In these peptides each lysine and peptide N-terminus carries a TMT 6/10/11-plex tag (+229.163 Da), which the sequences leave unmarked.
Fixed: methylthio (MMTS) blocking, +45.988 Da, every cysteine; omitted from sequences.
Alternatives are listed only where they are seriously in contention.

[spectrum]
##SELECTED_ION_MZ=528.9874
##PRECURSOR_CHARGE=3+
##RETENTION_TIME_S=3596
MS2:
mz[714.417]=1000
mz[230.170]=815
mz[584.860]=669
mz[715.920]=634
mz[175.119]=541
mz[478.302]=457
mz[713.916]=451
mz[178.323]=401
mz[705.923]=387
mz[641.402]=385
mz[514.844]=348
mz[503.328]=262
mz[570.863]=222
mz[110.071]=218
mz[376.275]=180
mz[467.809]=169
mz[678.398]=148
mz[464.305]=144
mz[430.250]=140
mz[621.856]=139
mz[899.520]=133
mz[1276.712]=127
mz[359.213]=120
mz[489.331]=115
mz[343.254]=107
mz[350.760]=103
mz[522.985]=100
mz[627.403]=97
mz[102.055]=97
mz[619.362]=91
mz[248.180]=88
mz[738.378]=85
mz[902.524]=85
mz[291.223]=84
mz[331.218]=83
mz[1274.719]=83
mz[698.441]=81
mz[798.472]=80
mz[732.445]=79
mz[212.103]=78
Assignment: LKFSAYLER - almost certain
Modified residues: only the fixed ones | Elemental formula: C69[13C]8H123N15[15N]2O18 | Bonds covered: 8 of 8 | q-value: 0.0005 | Protein match: Glycogen phosphorylase, muscle form (Pygm, Q9WUB3) | Location: 544-552 | Order not shown by the fragments: none
Peak labels: E immonium at 102.055 | y1 at 175.119 | cleaved tag at 230.170 | b1 at 343.254 | b2²⁺ at 350.760 | b4²⁺ at 467.809 | b5²⁺ at 503.328 | precursor-H2O³⁺ at 522.985 | b6²⁺ at 584.860 | y8²⁺ at 621.856 | b7²⁺ at 641.402 | b8²⁺ at 705.923 | y6 at 738.378

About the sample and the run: Derived from Mus musculus. The sample: strain: C57BL/6J; material: quadriceps muscle; extract: TiO2 phosphopeptide enrichment (acetyl-lysine flow-through); sex: female; mixed groups: young, aged, aged + Corylin, pooled reference. Digest: trypsin. The peptides were measured on Orbitrap Fusion Lumos.